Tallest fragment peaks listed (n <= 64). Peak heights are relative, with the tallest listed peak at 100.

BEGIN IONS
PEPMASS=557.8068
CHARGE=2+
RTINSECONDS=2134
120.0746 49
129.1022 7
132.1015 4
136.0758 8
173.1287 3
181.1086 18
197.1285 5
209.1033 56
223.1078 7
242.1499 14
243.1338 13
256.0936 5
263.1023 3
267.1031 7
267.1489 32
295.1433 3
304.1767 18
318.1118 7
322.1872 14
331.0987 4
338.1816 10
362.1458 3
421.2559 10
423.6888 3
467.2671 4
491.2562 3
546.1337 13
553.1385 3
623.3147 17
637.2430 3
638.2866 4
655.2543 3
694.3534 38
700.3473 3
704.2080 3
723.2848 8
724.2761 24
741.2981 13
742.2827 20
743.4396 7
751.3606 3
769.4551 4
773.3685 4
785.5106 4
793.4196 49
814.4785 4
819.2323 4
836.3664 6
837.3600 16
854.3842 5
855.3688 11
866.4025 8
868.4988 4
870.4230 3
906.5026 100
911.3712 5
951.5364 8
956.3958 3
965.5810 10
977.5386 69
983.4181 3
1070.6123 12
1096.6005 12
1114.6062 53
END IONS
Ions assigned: 906.5026 (y8), 977.5386 (y9), 209.1033 (b2), 1114.6062 (parent), 793.4196 (y7), 694.3534 (y6), 181.1086 (a2), 304.1767 (b3-18), 623.3147 (y5), 322.1872 (b3), 242.1499 (int(AGI)), 338.1816 (y2), 421.2559 (b4), 136.0758 (immonium Y), 467.2671 (b9(2+))
Leading candidate: HALVAGIDRY, 0.99
Mods: none; Calculated mass: 1113.5931 Da; Precursor error: +5.3 ppm; Explained intensity: 55%; Bonds covered: 7 of 9; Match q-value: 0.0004; From protein: Large ribosomal subunit protein eL27 (RPL27, P61353); Position in protein: 40-49; Observed mass: 1113.599 Da; Order not shown by the fragments: G6-D8

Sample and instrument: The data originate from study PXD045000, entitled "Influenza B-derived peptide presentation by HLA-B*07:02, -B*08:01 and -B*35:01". The sample originates from Homo sapiens. Which protease was used? None; the peptides were measured undigested. Acquisition was done on Q Exactive.